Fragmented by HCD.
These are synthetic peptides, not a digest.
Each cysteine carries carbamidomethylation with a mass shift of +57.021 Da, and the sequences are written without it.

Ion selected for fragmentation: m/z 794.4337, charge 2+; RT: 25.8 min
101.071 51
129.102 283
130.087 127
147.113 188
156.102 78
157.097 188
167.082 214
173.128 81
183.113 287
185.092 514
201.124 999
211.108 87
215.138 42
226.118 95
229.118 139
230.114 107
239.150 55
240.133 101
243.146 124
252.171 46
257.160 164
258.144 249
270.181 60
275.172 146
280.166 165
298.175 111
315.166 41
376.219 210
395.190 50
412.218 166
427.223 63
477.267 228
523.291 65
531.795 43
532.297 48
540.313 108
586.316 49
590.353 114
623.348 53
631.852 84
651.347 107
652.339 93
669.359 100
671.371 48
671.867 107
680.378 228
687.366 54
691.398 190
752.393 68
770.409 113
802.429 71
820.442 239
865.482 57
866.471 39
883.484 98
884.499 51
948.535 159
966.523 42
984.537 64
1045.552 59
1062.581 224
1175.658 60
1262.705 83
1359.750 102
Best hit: EVPSINKETLTTQK 99%
Molecular formula: C68H118N18O25 | Error: +0.8 ppm | Explained intensity: 77% | Backbone bonds with an ion: 12 of 13 | Precursor neutral mass: 1586.853 Da | Residues whose order the peaks leave open: E1-V2
Ions assigned: 147.113 y1 +K, 275.172 y2 +Q, 376.219 y3 +T, 477.267 y4 +T, 590.353 y5 +L, 691.398 y6 +T, 820.442 y7 +E, 948.535 y8 +K, 1062.581 y9 +N, 531.795 y9 2+, 1175.658 y10 +I, 1262.705 y11 +S, 631.852 y11 2+, 1359.750 y12 +P, 680.378 y12 2+, 229.118 b2 +EV, 129.102 y1-H2O, 130.087 y1-NH3, 257.160 y2-H2O, 258.144 y2-NH3, 802.429 y7-H2O, 1045.552 y9-NH3, 671.371 y12-H2O 2+, 671.867 y12-NH3 2+, 211.108 b2-H2O, 395.190 b4-H2O, 201.124 a2, 298.175 a3, 157.097 int. PS-CO, 167.082 int. PS-H2O, 185.092 int. PS, 215.138 int. TL, 230.114 int. TQ, 243.146 int. NK, 315.166 int. SIN, 412.218 int. PSIN, 540.313 int. PSINK, 669.359 int. PSINKE, 101.071 imm(Q), 532.297 y9 2+ isotope